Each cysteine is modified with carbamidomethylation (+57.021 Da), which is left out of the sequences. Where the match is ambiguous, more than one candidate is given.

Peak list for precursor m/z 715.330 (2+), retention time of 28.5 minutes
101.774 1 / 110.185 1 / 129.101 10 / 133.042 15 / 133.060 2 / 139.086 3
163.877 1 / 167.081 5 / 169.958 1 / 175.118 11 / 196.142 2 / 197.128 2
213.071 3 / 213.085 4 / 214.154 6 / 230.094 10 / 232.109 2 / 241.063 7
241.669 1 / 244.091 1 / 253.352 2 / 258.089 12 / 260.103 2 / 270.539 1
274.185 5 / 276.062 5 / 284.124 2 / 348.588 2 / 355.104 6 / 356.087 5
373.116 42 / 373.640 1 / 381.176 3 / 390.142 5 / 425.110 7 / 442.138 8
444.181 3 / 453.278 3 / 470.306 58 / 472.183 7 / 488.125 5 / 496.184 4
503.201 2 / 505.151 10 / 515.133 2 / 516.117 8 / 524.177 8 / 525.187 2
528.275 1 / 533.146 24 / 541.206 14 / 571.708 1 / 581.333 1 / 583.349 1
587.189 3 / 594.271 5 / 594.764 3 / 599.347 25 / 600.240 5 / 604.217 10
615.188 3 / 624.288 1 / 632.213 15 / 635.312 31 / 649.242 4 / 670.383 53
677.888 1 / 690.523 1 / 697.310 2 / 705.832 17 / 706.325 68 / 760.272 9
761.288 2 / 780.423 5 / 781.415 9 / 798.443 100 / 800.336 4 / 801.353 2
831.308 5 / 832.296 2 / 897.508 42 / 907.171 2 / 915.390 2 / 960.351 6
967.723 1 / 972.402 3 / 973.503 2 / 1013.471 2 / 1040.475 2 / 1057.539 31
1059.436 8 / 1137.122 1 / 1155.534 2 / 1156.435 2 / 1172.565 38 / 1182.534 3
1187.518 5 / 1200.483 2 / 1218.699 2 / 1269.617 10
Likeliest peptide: CPDCVQAEPVVR, 99%
Calculated monoisotopic mass: 1428.6490 Da | From protein: Thioredoxin domain-containing protein 17 (TXNDC17, Q9BRA2) | Residues: 43-54 | Organism: Homo sapiens | Precursor neutral mass: 1428.645 Da
What each peak is:
798.44 → y7+
706.33 → parent-H2O++
470.31 → y4+
670.38 → y6+
373.12 → b3+
897.51 → y8+
1172.57 → y10+
1057.54 → y9+
635.31 → y11++
599.35 → y5+
533.15 → b4+
632.21 → b5+
133.04 → a1+
258.09 → b2+
175.12 → y1+
505.15 → a4+
230.09 → a2+
604.22 → a5+
1269.62 → y11+
781.42 → y7-NH3+
760.27 → b6+
472.18 → internal-PDCV
355.10 → b3-H2O+
960.35 → b8+
831.31 → b7+
274.19 → y2+
276.06 → internal-DC
600.24 → internal-PDCVQ
213.09 → internal-PD
453.28 → y4-NH3+
197.13 → internal-PV
515.13 → b4-H2O+
1155.53 → y10-NH3+
260.10 → internal-CV
232.11 → internal-CV-CO
581.33 → y5-H2O+

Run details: Derived from Homo sapiens. How were the ions fragmented? By HCD.